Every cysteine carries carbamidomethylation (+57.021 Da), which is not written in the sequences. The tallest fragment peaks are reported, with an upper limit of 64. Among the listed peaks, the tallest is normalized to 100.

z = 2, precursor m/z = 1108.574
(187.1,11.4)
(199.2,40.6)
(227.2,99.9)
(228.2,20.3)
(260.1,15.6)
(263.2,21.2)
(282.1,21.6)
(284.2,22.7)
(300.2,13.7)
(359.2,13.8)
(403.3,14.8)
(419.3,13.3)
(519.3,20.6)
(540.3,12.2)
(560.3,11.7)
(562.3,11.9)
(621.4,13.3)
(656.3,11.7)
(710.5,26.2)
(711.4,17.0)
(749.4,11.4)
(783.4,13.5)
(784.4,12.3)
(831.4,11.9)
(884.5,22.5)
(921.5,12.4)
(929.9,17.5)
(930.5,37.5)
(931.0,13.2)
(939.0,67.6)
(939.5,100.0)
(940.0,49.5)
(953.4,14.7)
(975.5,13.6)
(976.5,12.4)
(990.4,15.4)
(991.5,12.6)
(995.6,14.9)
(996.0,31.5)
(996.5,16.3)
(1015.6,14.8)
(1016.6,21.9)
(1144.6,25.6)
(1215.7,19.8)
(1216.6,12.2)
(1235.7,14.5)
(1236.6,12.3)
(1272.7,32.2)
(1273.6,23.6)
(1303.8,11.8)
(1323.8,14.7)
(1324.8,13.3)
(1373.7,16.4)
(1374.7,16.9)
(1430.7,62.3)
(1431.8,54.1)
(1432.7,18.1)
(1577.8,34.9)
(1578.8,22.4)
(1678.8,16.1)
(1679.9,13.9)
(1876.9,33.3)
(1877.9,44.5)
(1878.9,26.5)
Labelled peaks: {"y2 +LK": 260.1, "y3 +V": 359.2, "y4 +C": 519.3, "y6 +TY": 783.4, "y7 +T": 884.5, "y8 +M": 1015.6, "y9 +E": 1144.6, "y10 +A": 1215.7, "y11 +G": 1272.7, "y12 +T": 1373.7, "y13 +G": 1430.7, "y14 +F": 1577.8, "y15 +T": 1678.8, "y17 +PT": 1876.9, "y17^2+": 939.0, "y18^2+ +I": 995.6, "b2 +IL": 227.2, "b4-18": 419.3, "b6-18": 621.4, "a2": 199.2, "y10 iso1": 1216.6, "y11 iso1": 1273.6, "y12 iso1": 1374.7, "y13 iso1": 1431.8, "y14 iso1": 1578.8, "y17 iso1": 1877.9}
Peptide call: ILIPTTFGTGAEMTTYCVLK (very high)
Mods: only the fixed ones; Bond coverage: 15 of 19; Protein's organism: Nitrosopumilus maritimus; Measured neutral mass: 2215.133 Da

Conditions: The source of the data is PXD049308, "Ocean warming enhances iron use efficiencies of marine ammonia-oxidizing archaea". Material from Nitrosopumilus maritimus SCM1 was analysed. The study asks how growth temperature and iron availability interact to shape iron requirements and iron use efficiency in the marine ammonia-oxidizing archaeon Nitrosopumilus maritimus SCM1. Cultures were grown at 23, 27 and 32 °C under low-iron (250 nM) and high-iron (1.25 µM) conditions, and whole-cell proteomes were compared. The sample: strain: SCM1; material: whole cells; medium: trace metal clean medium with 1 mM ammonia. For digestion, trypsin was used. Instrument for these spectra: Orbitrap Fusion. MS2 resolution: low (0.5 m/z tolerance).